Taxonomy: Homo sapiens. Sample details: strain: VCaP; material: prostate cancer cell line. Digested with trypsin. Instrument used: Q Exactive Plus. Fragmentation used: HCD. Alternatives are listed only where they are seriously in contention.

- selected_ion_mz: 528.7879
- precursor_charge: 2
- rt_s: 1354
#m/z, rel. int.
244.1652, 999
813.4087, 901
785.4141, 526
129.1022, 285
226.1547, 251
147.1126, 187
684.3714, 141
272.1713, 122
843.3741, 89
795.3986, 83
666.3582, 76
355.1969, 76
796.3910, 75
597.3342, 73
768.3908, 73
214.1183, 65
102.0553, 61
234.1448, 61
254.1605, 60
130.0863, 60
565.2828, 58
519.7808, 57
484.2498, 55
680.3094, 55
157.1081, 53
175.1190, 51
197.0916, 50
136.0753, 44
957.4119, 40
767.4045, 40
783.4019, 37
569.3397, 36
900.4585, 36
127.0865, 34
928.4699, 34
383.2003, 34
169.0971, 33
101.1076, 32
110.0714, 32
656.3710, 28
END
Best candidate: RPETISEPK
Assignment confidence: high
PTMs: none
Error: +0.1 ppm
Cleavages seen: 8 of 8
Assigned peaks:
y2: 244.1652
b7: 813.4087
a7: 785.4141
y1-H2O: 129.1022
y2-H2O: 226.1547
y1: 147.1126
b6: 684.3714
b7-H2O: 795.3986
b6-H2O: 666.3582
y3-H2O: 355.1969
b5: 597.3342
Imm-E: 102.0553
b2: 254.1605
y1-NH3: 130.0863
prec-H2O²⁺: 519.7808
b4: 484.2498
a5: 569.3397
y8: 900.4585
b3: 383.2003
Imm-K: 101.1076
a6: 656.3710